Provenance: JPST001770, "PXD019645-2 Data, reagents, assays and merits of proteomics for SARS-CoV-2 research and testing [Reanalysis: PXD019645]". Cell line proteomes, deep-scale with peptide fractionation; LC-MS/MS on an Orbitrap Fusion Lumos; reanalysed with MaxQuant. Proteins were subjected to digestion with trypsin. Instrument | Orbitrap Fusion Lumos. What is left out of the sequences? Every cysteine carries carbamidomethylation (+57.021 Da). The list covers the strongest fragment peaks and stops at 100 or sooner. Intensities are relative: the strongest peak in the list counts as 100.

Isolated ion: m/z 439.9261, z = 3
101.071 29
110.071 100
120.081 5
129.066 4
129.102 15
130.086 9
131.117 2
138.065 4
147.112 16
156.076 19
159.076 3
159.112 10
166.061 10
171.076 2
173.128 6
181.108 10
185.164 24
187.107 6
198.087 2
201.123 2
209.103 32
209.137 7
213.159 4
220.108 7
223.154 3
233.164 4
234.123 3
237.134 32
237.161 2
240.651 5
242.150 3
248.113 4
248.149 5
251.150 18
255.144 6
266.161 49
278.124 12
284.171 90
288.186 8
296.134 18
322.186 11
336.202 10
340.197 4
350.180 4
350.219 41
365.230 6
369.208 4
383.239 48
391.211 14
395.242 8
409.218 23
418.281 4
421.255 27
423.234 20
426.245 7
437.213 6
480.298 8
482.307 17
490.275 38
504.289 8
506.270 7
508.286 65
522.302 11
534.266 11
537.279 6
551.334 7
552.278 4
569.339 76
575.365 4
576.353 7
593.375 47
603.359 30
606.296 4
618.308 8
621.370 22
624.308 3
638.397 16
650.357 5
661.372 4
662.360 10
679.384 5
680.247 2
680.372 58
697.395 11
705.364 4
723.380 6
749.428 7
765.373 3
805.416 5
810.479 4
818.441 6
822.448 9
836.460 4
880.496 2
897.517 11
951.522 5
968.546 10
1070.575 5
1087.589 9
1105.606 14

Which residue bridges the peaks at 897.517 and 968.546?
Here the gap is 71.029, a match for alanine (A) with its residue mass of 71.037.

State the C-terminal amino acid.
Lysine, i.e. K.

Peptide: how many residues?
Residues: 12.

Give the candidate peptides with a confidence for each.
1) VLHASLQSVVHK (prob. 99%)

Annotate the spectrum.
mz,ion
101.071,Imm-Q
110.071,Imm-H
129.102,y(1)-H2O
130.086,y(1)-NH3
147.112,y(1)
159.076,AS internal
159.112,SV-CO internal
173.128,SL-CO internal
181.108,HA-CO internal
185.164,a(2)
187.107,SV internal
201.123,SL internal
209.103,HA internal
209.137,VH-CO internal
213.159,b(2)
223.154,LH-CO internal
237.134,VH internal
242.150,LQ internal
251.150,LH internal
266.161,y(2)-H2O
278.124,HAS-H2O internal
284.171,y(2)
296.134,HAS internal
322.186,LHA internal
336.202,VVH internal
340.197,y(6)-H2O^2
350.219,b(3)
365.230,y(3)-H2O
369.208,y(10)^3
383.239,y(3)
409.218,LHAS internal
421.255,b(4)
423.234,SVVH internal
482.307,y(4)
490.275,b(5)-H2O
508.286,b(5)
551.334,y(5)-H2O
569.339,y(5)
593.375,a(6)
603.359,b(6)-H2O
621.370,b(6)
679.384,y(6)-H2O
680.372,y(6)-NH3
697.395,y(6)
749.428,b(7)
810.479,y(7)
836.460,b(8)
897.517,y(8)
951.522,y(9)-NH3
968.546,y(9)
1087.589,y(10)-H2O
1105.606,y(10)